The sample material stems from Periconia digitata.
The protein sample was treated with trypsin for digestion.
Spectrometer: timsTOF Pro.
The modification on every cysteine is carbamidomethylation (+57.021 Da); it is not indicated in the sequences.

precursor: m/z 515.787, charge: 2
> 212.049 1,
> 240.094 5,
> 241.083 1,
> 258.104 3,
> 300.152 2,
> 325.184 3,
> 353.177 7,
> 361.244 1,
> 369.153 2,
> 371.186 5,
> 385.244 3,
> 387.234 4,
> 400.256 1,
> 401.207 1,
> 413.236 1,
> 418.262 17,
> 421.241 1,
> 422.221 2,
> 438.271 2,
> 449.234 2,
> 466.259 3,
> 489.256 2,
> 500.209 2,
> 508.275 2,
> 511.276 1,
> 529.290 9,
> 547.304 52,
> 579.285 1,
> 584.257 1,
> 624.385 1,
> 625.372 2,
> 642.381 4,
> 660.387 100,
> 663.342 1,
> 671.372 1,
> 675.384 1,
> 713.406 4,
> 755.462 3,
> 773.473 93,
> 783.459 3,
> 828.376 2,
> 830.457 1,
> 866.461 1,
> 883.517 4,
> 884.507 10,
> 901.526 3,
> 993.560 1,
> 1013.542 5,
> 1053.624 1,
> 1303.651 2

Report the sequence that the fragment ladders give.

Precursor m/z = 515.787, charge = 2+, neutral mass = 1029.559 Da.

y ladder (C-terminus first), start = water + proton (19.018):
y 361.244: +342.226 = a gap, left open
y 418.262: +57.018 = G
y 547.304: +129.042 = E
y 660.387: +113.083 = L/I
y 773.473: +113.086 = L/I
y 901.526: +128.053 = Q
Taking the last y ion from MH+ leaves 129.04 = E

b ladder, starting at 1.007 for a proton, read from the N-terminus:
b2 258.104: +257.097 = a gap (could be A + W, or C(+57.02) + P, or E + Q, in either order)
b3 371.186: +113.082 = L/I

That gives EQLLEG[342.226]; these steps do not settle the rest. L = Leu or Ile.

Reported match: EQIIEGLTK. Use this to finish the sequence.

LTK weighs 342.227, for the gap of 342.226.
The peptide's calculated mass is 1029.571 Da.

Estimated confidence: 0.99
Explained peaks: 361.244 y3 | 418.262 y4 | 547.304 y5 | 660.387 y6 | 773.473 y7 | 387.234 y7(2+) | 901.526 y8 | 258.104 b2 | 371.186 b3 | 400.256 y4-18 | 529.290 y5-18 | 642.381 y6-18 | 755.462 y7-18 | 883.517 y8-18 | 884.507 y8-17 | 240.094 b2-18 | 241.083 b2-17 | 353.177 b3-18 | 466.259 b4-18 | 866.461 b8-18 | 300.152 internal IEG | 413.236 internal IIEG